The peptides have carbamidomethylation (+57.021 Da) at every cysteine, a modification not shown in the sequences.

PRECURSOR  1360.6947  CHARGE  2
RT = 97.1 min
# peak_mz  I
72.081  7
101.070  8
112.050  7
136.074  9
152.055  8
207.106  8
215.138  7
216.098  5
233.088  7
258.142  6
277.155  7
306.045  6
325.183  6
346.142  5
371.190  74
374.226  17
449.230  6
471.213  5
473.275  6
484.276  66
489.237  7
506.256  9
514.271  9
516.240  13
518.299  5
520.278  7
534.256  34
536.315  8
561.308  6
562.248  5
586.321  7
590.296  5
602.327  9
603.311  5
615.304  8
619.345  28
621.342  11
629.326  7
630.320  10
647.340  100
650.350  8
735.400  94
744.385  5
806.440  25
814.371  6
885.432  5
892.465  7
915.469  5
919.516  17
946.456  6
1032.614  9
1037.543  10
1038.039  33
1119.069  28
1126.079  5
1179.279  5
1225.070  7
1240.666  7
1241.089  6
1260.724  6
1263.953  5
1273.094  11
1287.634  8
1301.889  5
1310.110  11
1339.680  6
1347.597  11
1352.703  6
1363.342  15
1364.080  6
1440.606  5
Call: IEQLYPFPEDDLVEILAPYTNLK [very strong, 99%]
Molecular formula: C128H194N26O39 | Calculated monoisotopic mass: 2719.3997 Da | Bonds covered: 11 of 22 | Observed mass: 2719.375 Da | Stretches of unproven order: I1-Q3, P8-D11, V13-E14, P18-K23
Explained peaks: 735.400 [y6]; 806.440 [y7]; 919.516 [y8]; 1032.614 [y9]; 1260.724 [y11]; 915.469 [y16^2+]; 1037.543 [y18^2+]; 1119.069 [y19^2+]; 371.190 [b3]; 484.276 [b4]; 647.340 [b5]; 744.385 [b6]; 1347.597 [b11]; 629.326 [b5-H2O]; 630.320 [b5-NH3]; 215.138 [a2]; 619.345 [a5]; 216.098 [internal TN]; 277.155 [internal LY]; 534.256 [internal EQLY]; 72.081 [Imm-V]; 101.070 [Imm-Q]; 136.074 [Imm-Y]

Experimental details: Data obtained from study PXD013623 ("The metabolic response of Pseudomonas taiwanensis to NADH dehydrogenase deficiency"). Organism of origin: Pseudomonas taiwanensis. Cells sampled at OD600 0.5, 2.5 and after glucose depletion; proteins extracted from biomass and prepared for shotgun proteomics by a published protocol; LC-MS on an Agilent 6550 iFunnel Q-TOF. Recorded for this sample: strain: VLB120; material: cells. Enzyme: trypsin. Spectra from 6550 iFunnel Q-TOF LC/MS.